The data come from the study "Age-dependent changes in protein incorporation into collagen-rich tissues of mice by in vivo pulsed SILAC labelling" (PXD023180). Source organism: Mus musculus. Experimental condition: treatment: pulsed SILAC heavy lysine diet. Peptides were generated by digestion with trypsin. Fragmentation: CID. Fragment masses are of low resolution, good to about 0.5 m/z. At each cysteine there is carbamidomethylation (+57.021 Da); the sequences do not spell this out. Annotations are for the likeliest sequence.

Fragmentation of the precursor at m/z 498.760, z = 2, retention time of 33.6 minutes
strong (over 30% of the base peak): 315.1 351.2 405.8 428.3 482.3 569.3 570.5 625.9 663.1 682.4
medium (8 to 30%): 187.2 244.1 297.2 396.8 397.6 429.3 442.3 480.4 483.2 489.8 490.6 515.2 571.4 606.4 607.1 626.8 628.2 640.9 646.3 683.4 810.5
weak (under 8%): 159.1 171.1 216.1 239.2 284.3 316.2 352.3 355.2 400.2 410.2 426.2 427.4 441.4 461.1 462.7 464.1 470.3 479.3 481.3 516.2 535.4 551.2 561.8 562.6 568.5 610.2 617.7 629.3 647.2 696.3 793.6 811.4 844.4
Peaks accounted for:
| m/z | ion |
|---|---|
| 351.2 | y3 +PTK(+6) |
| 482.3 | y4 +M |
| 569.3 | y5 +S |
| 682.4 | y6 +L |
| 810.5 | y7 +Q |
| 405.8 | y7^2+ |
| 441.4 | y8^2+ +A |
| 187.2 | b2 +DA |
| 315.1 | b3 +Q |
| 428.3 | b4 +L |
| 515.2 | b5 +S |
| 646.3 | b6 +M |
| 844.4 | b8 +PT |
| 551.2 | y5-H2O |
| 396.8 | y7-H2O^2+ |
| 297.2 | b3-H2O |
| 410.2 | b4-H2O |
| 628.2 | b6-H2O |
| 159.1 | a2 |
| 400.2 | a4 |
| 489.8 | prec-H2O^2+ |
| 352.3 | y3 iso1 |
| 429.3 | b4 iso1 |
| 483.2 | y4 iso1 |
| 516.2 | b5 iso1 |
| 570.5 | y5 iso1 |
| 647.2 | b6 iso1 |
| 683.4 | y6 iso1 |
| 811.4 | y7 iso1 |
Candidates:
1) DAQLSMPTK(+6) (prob. 99%)
Modifications: a heavy SILAC label on K9
Molecular formula: C35[13C]6H71N11O15S
Monoisotopic mass: 995.5053 Da
Explained intensity: 67%
Cleavages seen: 7 of 8
Source protein: Collagen alpha-1(V) chain (Col5a1, O88207)
Species: Mus musculus
Precursor neutral mass: 995.505 Da
Order not shown by the fragments: P7-T8